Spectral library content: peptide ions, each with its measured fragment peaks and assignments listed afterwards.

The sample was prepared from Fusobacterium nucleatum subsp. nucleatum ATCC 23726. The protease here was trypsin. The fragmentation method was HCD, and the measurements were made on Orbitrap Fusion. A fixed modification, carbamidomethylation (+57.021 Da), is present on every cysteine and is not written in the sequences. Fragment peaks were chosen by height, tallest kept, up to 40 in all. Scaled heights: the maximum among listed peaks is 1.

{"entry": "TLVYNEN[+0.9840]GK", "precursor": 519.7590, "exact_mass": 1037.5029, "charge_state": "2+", "mz": [101.071,112.087,120.081,129.102,130.086,136.076,143.118,147.113,157.097,175.108,175.119,187.108,187.144,200.140,201.124,203.103,204.135,215.139,216.098,235.145,244.093,278.114,317.146,319.162,377.183,417.752,430.194,448.205,458.298,468.276,477.258,496.787,522.184,562.248,590.342,607.370,703.426,725.311,817.469,824.381], "intensity": [0.056,0.037,0.052,0.099,0.087,0.080,0.037,0.047,0.040,0.089,0.187,0.054,1.000,0.057,0.123,0.060,0.186,0.344,0.044,0.056,0.045,0.052,0.048,0.238,0.039,0.037,0.089,0.100,0.056,0.055,0.078,0.076,0.038,0.140,0.102,0.039,0.048,0.210,0.067,0.195], "assignment": ["","","","y1-H2O","y1-NH3","Y immonium","","y1","","","","y2-NH3","a2","","","","y2","b2","internal NE-CO","","internal NE","internal YN","","y3","internal VYN","","y4-H2O","y4","","","","","internal YNEN[+0.9840]","y5","","","","y6","","y7"]}
Conf.: 0.99